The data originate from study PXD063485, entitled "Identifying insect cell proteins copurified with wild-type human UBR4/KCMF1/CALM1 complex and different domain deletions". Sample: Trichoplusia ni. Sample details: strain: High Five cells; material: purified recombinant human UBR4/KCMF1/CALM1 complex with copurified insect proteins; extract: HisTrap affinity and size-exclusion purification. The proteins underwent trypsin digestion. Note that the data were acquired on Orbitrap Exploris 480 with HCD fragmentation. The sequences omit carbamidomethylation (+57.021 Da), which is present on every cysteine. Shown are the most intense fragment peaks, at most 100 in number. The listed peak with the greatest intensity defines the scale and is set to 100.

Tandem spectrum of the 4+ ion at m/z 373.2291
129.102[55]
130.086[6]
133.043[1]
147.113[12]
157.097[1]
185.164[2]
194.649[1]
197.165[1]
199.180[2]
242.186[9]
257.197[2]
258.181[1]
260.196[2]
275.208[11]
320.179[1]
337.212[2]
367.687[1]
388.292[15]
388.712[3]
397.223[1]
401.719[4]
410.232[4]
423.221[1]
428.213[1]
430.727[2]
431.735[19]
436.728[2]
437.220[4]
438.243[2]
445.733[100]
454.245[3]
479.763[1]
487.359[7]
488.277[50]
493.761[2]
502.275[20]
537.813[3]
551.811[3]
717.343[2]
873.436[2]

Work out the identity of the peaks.
147.113 y1 +K, 275.208 y2 +K, 388.292 y3 +L, 194.649 y3^2+, 487.359 y4 +V, 157.097 b2 +GV, 388.712 b7^2+, 445.733 b8^2+ +N, 502.275 b9^2+ +I, 551.811 b10^2+ +V, 130.086 y1-NH3, 257.197 y2-H2O, 258.181 y2-NH3, 873.436 b8-NH3, 436.728 b8-H2O^2+, 437.220 b8-NH3^2+, 493.761 b9-NH3^2+, 129.102 a2, 242.186 internal LK

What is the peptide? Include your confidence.
1) GVGRRYSNIVLKK, very high, 99%

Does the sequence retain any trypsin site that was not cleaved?
3 (after R4, R5 and K12).

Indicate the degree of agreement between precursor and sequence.
-1.1 ppm, based on a calculated m/z of 373.2295.

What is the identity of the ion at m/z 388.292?
The peak at m/z 388.292 belongs to y3, i.e. the last 3 residues (LKK), charge 1+.

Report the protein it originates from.
Small ribosomal subunit protein uS13 (LOC113493481, A0A2H4WW82), residues 35 to 47.